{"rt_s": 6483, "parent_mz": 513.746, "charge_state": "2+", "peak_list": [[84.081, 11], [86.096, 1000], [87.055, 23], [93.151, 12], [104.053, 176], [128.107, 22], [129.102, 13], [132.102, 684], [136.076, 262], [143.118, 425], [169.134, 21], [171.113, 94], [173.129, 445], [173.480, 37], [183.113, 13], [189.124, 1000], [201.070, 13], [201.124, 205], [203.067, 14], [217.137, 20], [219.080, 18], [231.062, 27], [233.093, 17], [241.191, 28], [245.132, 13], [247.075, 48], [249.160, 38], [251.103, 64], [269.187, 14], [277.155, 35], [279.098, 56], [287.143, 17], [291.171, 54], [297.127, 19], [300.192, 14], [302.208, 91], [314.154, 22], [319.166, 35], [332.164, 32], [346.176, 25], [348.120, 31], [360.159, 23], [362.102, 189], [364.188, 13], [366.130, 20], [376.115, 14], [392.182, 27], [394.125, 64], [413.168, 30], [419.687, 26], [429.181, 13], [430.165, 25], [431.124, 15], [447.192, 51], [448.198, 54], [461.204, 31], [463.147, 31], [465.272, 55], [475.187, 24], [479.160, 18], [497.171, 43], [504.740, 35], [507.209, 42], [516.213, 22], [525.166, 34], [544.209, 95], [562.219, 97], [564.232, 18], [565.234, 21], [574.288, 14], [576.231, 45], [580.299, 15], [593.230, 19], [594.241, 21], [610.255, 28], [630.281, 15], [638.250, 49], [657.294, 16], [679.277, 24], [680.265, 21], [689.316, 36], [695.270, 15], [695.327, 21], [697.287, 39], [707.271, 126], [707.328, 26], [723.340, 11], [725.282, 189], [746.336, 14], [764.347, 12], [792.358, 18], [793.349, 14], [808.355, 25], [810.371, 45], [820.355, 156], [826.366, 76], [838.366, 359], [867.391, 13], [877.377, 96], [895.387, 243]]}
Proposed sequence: SLMDDYLGL (confident, 99%)
Modifications: none; Calculated monoisotopic mass: 1025.4739 Da; Intensity explained: 80%; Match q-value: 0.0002; Source protein: DNA-directed RNA polymerase II subunit RPB7 (POLR2G, P62487); Residues: 162-170; Observed mass: 1025.477 Da
Peak annotations: immonium L/I 86.096, immonium M 104.053, y1 132.102, immonium Y 136.076, y2-H2O 171.113, a2 173.129, b2-H2O 183.113, y2 189.124, b2 201.124, int DD-CO 203.067, int LM-CO 217.137, int MD-CO 219.080, int DD 231.062, int LM 245.132, int MD 247.075, int YL-CO 249.160, int DY-CO 251.103, int YL 277.155, int DY 279.098, y3 302.208, b3-H2O 314.154, b3 332.164, int LMD 360.159, int MDD 362.102, int DYL 392.182, int DDY 394.125, b4-H2O 429.181, b4 447.192, y4 465.272, int LMDD 475.187, parent-H2O++ 504.740, int DDYL 507.209, int MDDY 525.166, b5-H2O 544.209, b5 562.219, y5 580.299, y6 695.327, a6 697.287, b6-H2O 707.271, b6 725.282, y7-H2O 808.355, a7 810.371, b7-H2O 820.355, y7 826.366, b7 838.366, a8 867.391, b8-H2O 877.377, b8 895.387

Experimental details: This one is from Homo sapiens. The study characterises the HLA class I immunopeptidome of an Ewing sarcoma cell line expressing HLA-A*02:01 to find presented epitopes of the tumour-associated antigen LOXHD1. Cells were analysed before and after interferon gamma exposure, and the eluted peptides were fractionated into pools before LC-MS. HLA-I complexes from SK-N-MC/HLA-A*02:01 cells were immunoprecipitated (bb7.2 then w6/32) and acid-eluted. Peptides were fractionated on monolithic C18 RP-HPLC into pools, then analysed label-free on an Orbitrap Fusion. The sample: run type: fraction series; strain: SK-N-MC expressing HLA-A*02:01; material: cells; health: Ewing sarcoma; treatment: interferon gamma; dose: 100 IU/mL; time: 24 h; extract: HLA class I peptides (bb7.2 immunoprecipitation); fraction: 3. The spectra come from peptides that were not subjected to protease digestion. These are HCD spectra acquired on Orbitrap Fusion.